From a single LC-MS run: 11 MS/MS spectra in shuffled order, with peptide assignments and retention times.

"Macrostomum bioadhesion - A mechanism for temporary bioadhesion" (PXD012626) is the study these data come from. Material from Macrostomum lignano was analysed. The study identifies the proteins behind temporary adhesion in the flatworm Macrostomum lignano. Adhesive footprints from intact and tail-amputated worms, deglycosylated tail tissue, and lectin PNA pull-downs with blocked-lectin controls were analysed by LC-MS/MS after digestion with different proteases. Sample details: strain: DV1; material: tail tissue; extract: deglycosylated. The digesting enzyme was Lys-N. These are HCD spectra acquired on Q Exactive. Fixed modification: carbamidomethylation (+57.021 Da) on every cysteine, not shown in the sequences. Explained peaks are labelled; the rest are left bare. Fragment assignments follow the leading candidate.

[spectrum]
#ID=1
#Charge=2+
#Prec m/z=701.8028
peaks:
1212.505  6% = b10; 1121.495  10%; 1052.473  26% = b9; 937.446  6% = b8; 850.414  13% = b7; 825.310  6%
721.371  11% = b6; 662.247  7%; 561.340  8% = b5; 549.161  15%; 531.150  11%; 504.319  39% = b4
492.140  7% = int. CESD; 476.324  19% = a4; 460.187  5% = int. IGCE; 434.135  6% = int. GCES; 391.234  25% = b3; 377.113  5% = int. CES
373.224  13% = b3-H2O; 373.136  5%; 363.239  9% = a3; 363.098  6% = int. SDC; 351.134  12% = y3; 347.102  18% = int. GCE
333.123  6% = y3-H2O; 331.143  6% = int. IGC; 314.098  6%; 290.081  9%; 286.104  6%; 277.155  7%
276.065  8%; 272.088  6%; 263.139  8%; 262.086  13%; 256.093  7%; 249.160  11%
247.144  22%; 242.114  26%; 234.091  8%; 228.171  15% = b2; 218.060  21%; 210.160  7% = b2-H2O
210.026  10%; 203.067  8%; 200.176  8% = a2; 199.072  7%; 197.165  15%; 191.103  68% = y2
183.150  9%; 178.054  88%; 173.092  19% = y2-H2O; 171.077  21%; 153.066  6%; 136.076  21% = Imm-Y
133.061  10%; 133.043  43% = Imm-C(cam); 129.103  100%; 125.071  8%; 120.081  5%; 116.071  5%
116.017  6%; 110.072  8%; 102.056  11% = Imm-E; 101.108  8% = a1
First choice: KVYIGCESDCTA (very strong)
RT: 25.8 min

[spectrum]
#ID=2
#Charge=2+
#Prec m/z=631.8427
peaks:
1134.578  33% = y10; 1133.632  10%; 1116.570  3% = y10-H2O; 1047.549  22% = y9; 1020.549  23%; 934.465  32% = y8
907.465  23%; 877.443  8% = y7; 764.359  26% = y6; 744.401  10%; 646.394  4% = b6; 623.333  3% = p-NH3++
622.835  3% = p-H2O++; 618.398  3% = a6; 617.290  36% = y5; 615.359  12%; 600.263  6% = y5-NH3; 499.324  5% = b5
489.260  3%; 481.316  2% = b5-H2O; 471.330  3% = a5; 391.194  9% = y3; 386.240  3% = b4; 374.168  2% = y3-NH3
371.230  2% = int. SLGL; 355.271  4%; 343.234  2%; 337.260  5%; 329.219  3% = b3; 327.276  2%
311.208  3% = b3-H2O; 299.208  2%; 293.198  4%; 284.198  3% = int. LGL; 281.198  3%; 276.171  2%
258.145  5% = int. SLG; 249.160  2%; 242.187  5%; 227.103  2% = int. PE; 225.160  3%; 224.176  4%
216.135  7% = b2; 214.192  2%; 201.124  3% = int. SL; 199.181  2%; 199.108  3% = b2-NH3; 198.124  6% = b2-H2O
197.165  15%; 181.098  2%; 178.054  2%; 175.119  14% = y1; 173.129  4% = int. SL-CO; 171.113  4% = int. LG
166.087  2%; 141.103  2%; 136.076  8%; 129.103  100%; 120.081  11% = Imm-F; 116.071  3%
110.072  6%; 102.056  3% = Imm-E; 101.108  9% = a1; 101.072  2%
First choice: KSLGLFPESER (very strong)
RT: 32.7 min

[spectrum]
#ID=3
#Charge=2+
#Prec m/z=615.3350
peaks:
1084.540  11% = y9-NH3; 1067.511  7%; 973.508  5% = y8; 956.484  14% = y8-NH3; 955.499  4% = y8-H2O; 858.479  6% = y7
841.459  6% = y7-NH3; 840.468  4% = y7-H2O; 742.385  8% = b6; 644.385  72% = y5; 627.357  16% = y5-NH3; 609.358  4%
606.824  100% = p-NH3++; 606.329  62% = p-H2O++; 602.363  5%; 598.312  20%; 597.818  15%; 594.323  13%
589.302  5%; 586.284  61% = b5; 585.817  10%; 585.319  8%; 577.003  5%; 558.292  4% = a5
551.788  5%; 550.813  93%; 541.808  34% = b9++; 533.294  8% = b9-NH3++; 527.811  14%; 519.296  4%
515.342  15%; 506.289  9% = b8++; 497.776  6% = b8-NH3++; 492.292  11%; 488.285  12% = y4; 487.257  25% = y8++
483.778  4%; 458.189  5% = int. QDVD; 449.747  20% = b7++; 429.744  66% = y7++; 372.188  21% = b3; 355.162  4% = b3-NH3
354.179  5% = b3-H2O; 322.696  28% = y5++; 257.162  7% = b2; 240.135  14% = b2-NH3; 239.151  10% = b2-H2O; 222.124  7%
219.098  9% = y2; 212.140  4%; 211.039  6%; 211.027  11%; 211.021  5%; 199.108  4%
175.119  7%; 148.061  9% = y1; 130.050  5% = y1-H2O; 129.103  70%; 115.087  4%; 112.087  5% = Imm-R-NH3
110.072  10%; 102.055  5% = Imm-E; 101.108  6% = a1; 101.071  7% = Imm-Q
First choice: KQDVDRRLAE (very strong)
RT: 16.0 min

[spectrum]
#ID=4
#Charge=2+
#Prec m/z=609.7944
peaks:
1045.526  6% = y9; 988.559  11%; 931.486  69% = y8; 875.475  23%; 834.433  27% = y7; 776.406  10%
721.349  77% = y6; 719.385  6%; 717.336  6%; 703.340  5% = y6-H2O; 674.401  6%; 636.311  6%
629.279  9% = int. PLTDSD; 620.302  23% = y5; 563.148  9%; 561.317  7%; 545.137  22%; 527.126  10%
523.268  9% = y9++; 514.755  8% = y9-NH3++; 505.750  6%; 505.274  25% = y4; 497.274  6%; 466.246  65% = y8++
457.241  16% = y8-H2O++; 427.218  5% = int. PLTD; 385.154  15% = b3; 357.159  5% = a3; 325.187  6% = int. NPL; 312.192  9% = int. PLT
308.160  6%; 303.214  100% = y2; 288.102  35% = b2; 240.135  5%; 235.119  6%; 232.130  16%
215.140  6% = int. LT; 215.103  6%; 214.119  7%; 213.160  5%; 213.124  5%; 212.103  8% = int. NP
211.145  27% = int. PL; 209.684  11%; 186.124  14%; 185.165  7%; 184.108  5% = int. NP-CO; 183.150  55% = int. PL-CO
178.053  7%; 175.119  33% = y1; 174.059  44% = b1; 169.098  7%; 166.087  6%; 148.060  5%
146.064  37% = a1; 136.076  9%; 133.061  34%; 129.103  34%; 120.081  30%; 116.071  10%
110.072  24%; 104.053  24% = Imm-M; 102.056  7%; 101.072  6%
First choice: [+42.0106]-MNPLTDSDKR (very strong)
RT: 32.0 min

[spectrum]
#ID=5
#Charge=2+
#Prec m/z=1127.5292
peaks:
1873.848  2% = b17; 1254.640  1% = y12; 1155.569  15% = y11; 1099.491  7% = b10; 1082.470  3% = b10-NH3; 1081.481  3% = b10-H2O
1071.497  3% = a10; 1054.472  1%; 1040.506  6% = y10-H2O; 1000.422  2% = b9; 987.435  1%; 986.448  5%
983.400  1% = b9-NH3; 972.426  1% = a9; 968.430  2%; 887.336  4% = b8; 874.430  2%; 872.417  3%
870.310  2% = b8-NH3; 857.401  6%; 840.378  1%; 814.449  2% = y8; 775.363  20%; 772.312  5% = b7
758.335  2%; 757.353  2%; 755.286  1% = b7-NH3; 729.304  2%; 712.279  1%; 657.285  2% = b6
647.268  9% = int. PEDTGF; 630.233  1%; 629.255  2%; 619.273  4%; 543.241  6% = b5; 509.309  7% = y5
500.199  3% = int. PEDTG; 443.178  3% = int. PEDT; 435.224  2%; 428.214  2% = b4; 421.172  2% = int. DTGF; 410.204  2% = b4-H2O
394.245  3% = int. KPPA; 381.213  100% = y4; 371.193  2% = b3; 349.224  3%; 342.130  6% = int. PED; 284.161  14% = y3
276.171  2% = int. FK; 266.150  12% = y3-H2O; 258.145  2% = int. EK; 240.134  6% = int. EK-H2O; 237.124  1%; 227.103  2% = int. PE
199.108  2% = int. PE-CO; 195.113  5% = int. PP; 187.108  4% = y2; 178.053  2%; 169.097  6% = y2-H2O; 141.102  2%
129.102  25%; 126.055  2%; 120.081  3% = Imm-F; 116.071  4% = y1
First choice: [+42.0106]-AEKGDNDDLVPEDTGFKPPAP (very strong)
RT: 42.3 min

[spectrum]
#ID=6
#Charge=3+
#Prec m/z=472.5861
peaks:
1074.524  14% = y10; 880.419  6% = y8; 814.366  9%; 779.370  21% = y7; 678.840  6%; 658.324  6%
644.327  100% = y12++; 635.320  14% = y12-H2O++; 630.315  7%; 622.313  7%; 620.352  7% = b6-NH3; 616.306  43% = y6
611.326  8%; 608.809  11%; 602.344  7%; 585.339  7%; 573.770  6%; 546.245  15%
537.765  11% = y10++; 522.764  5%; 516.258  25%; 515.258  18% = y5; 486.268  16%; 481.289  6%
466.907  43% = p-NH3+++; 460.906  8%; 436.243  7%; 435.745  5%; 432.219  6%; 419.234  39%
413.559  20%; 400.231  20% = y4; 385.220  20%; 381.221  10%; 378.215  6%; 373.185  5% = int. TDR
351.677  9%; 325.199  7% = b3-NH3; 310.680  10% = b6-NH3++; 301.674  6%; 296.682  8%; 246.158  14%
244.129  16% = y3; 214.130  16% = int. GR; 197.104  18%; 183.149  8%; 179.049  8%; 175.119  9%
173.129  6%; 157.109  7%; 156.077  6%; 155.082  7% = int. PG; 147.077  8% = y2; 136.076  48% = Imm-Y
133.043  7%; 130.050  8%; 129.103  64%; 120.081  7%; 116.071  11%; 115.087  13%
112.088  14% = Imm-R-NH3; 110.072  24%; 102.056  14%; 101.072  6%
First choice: KGRPPTYTDRPGA (very strong)
RT: 16.6 min

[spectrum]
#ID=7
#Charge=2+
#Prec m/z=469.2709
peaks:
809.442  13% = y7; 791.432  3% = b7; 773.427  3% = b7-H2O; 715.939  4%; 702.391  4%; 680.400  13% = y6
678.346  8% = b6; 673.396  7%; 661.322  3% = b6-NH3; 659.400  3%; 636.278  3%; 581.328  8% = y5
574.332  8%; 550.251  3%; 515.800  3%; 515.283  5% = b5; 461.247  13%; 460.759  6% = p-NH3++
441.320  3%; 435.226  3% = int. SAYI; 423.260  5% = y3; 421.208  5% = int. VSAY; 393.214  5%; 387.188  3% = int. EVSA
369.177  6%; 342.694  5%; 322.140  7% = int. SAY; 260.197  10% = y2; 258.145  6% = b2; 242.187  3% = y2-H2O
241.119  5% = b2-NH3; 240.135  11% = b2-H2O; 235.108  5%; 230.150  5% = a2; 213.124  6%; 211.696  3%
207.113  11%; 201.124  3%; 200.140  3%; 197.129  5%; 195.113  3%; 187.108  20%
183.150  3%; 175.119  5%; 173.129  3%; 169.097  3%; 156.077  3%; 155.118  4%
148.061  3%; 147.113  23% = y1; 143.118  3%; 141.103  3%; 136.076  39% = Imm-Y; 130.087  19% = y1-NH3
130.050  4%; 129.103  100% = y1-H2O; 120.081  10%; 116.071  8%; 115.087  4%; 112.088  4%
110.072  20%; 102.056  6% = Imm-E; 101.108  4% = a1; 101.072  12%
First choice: KEVSAYIK (very strong)
RT: 21.3 min

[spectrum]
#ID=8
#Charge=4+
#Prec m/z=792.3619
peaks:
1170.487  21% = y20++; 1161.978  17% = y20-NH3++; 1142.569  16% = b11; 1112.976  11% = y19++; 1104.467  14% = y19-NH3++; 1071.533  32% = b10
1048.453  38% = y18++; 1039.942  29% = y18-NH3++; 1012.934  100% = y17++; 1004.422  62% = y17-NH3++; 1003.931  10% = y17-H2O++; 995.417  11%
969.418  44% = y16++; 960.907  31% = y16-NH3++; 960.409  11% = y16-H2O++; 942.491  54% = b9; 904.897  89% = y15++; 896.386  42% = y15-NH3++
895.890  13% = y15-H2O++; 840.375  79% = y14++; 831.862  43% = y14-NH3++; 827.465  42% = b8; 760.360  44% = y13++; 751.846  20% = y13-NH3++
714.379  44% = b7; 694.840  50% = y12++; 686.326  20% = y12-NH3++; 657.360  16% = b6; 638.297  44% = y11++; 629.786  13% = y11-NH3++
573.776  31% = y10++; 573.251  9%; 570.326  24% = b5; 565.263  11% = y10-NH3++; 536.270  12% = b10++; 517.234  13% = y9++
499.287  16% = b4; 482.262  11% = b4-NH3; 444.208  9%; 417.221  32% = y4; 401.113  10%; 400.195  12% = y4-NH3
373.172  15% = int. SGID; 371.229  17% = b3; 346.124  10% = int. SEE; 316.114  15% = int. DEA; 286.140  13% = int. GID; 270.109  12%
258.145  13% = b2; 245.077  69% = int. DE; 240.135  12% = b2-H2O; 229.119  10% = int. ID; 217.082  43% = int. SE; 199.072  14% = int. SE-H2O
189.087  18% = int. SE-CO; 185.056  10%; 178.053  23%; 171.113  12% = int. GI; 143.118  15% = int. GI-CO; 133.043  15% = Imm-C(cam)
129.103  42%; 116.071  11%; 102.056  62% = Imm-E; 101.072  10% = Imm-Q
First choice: KELQASGIDEASEECMLELCRQGDRGAN (very strong)
RT: 38.9 min

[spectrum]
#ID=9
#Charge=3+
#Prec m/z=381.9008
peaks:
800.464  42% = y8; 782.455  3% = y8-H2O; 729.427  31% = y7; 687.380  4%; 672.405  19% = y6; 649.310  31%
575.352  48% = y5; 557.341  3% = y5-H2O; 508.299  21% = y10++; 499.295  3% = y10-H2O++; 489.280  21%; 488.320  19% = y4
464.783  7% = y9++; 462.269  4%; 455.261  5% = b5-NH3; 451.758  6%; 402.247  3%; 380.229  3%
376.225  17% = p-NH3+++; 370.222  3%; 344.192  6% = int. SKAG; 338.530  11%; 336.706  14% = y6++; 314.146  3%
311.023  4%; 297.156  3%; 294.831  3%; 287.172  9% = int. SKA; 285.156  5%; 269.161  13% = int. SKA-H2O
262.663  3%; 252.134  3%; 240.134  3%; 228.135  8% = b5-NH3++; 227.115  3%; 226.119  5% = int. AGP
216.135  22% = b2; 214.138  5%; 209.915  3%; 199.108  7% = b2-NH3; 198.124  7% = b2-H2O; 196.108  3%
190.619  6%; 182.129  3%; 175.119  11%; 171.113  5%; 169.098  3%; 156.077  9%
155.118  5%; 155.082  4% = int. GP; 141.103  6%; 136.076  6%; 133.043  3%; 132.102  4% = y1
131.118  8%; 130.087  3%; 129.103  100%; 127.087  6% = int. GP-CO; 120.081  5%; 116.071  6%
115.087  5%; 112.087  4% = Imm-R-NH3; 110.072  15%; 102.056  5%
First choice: KSKAGPSSRLL (very strong)
RT: 18.4 min

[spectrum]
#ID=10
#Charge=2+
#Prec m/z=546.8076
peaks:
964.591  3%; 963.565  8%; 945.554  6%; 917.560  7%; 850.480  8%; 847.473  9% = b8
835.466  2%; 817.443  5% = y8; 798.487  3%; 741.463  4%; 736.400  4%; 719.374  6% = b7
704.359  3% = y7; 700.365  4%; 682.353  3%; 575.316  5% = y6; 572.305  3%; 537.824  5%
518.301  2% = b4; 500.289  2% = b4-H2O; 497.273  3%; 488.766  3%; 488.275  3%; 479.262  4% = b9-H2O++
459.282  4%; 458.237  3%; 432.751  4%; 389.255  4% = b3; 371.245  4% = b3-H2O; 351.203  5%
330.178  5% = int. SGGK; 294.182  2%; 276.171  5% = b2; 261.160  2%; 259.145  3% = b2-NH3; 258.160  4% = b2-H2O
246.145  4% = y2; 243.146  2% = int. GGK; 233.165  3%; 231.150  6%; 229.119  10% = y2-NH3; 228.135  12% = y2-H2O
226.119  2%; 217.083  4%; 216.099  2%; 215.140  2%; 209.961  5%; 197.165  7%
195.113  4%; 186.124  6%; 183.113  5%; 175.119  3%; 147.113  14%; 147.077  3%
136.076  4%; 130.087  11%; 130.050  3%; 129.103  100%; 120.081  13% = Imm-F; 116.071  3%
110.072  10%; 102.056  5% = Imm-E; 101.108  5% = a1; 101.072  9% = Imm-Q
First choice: KFLESGGKQV (very strong)
Probable second peptide in the scan: KITRIEGFK (2+, m/z 546.33): y1 147.113, y2 294.182, y3 351.203, b6 741.463, b7 798.487, y7 850.480, b8 945.554, y8 963.565
RT: 22.1 min

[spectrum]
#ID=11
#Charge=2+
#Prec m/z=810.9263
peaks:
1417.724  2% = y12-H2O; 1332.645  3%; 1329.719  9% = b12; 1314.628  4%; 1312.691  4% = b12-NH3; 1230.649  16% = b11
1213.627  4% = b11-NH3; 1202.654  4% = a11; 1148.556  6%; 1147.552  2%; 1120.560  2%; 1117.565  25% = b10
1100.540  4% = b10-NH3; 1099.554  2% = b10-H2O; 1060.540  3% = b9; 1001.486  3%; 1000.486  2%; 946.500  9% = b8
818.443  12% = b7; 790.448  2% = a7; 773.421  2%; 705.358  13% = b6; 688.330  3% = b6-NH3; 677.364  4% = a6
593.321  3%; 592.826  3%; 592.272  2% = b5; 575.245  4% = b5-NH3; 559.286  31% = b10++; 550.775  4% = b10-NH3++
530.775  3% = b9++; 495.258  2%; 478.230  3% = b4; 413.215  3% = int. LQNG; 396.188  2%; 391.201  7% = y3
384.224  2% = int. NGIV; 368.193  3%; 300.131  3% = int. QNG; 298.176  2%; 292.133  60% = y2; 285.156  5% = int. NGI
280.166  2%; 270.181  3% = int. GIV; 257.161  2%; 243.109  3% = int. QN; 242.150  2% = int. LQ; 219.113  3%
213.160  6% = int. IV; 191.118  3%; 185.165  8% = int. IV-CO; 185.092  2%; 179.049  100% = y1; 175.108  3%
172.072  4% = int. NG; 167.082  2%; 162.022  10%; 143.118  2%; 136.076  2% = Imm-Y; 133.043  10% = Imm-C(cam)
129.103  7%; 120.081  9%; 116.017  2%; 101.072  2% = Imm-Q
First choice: KGYENILQNGIVLC (very strong)
RT: 48.0 min